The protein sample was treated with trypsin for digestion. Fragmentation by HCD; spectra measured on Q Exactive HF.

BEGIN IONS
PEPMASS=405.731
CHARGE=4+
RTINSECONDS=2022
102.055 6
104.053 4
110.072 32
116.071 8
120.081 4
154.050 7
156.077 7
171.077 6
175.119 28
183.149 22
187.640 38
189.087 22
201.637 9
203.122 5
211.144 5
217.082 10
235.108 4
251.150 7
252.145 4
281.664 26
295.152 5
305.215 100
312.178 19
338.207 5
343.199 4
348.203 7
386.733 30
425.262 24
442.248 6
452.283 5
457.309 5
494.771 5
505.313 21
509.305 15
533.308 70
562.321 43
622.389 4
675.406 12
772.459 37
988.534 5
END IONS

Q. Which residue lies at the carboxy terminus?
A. R, that is, arginine.

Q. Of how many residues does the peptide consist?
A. 11 residues.

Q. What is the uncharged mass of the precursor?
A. Computed: 1618.895 Da. Method: (m/z − 1.00728) × 4.

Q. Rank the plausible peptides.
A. {"[TMTpro]-PMVSEPIHIHR": "99%"}

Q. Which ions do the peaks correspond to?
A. 102.055 = E immonium | 104.053 = M immonium | 110.072 = H immonium | 175.119 = y1 | 183.149 = internal-PI-CO | 189.087 = internal-SE-CO | 211.144 = internal-PI | 217.082 = internal-SE | 251.150 = internal-IH | 281.664 = y4++ | 295.152 = y2-NH3 | 305.215 = whole tag | 312.178 = y2 | 338.207 = y5++ | 348.203 = internal-PIH | 386.733 = y6++ | 425.262 = y3 | 442.248 = y7-H2O++ | 494.771 = y8++ | 505.313 = a2 | 533.308 = b2 | 562.321 = y4 | 675.406 = y5 | 772.459 = y6 | 988.534 = y8

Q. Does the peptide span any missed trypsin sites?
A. None present.

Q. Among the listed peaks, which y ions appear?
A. y1, y2, y3, y4, y5, y6 and y8.

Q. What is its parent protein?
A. Inositol hexakisphosphate and diphosphoinositol-pentakisphosphate kinase 2 (PPIP5K2, O43314), residues 950 to 960.

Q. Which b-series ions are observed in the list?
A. b2.